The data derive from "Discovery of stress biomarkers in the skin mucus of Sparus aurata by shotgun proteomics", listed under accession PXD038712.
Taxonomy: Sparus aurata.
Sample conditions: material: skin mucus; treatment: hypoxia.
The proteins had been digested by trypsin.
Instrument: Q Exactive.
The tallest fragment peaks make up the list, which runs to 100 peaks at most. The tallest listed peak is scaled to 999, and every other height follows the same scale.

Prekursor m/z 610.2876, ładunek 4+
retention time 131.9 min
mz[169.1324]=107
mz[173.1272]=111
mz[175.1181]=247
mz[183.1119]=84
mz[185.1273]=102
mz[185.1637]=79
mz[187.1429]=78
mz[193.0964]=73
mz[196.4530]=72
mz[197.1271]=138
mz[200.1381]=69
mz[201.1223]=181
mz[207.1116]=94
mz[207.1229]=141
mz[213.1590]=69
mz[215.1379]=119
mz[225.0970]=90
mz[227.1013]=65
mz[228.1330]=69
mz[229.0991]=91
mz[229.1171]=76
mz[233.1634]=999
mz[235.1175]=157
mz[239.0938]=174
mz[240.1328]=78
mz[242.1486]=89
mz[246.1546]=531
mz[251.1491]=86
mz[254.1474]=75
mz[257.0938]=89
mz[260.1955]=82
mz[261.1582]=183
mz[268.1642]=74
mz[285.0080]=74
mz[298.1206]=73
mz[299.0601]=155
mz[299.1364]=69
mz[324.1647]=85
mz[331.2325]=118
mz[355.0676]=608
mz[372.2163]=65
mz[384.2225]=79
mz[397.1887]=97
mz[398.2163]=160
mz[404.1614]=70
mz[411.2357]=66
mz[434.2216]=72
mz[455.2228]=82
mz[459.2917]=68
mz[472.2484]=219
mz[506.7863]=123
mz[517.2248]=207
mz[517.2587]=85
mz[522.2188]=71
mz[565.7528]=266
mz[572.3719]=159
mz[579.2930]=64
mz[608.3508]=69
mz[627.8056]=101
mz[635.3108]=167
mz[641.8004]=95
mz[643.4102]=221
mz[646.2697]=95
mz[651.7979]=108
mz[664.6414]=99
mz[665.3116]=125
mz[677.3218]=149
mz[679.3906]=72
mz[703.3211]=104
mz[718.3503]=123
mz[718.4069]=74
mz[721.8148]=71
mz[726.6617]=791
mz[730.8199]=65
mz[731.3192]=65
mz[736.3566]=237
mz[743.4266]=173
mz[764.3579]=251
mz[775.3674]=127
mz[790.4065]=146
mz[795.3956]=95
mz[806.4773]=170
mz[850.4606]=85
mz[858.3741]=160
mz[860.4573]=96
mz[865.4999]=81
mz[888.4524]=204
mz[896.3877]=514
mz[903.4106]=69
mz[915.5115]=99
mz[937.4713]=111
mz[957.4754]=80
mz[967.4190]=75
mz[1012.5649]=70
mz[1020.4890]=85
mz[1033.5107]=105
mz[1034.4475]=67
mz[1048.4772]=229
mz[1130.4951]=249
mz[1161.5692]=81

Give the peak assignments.
233.16 is a2 | 726.66 is y18^3 | 246.15 is y2 | 896.39 is y7 | 565.75 is y9^2 | 764.36 is y19^3 | 1130.50 is y9 | 175.12 is y1 | 736.36 is y6 | 472.25 is y4 | 517.22 is y8^2 | 261.16 is b2 | 635.31 is y5 | 718.35 is y6-18 | 664.64 is y16^3 | 455.22 is y4-17 | 721.81 is y12-18^2 | 731.32 is y12^2 isotope | 730.82 is y12^2

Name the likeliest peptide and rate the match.
FLADRFVEGIC(+57.02)PHC(+57.02)TYPEAR
Confidence: firm

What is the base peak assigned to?
m/z 233.1634 represents a2, namely the first 2 residues (FL), charge 1+, minus CO.

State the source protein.
Methionine--tRNA ligase, cytoplasmic (MARS1, A0A671Y775), residues 397 to 416.

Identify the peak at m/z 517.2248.
The peak at m/z 517.2248 comes from y8^2, that is, the last 8 residues (HCTYPEAR), charge 2+.